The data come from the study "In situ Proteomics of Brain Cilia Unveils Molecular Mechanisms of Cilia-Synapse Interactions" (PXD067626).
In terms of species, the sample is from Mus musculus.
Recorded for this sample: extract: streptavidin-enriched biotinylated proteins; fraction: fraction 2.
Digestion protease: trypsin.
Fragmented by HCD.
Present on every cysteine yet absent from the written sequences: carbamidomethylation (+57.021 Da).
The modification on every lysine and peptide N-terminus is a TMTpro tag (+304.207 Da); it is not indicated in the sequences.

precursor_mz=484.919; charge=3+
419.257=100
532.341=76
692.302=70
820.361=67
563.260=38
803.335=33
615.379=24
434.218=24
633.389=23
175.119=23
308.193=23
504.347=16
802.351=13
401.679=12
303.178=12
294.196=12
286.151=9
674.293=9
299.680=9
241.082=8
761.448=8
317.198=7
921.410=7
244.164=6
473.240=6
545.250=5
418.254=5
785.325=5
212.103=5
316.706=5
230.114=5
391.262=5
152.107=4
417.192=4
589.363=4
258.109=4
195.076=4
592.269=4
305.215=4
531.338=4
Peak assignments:
175.119	y1+
212.103	internal TQ-H2O
230.114	internal TQ
258.109	internal QE
286.151	y2-NH3+
303.178	y2+
305.215	cleaved tag
391.262	a1+
401.679	y6-H2O++
417.192	y3-NH3+
419.257	b1+
434.218	y3+
504.347	a2+
532.341	b2+
545.250	y4-H2O+
563.260	y4+
615.379	b3-H2O+
633.389	b3+
674.293	y5-H2O+
692.302	y5+
761.448	b4+
802.351	y6-H2O+
803.335	y6-NH3+
820.361	y6+
921.410	y7+
Top candidate: NLTQEEMQR
Probability: 99%
Mods: only the fixed ones
Calculated mass: 1451.7363 Da
From protein: Eukaryotic translation initiation factor 3 subunit A (Eif3a, P23116)
Position in protein: 309-317
Species: Mus musculus
Precursor neutral mass: 1451.735 Da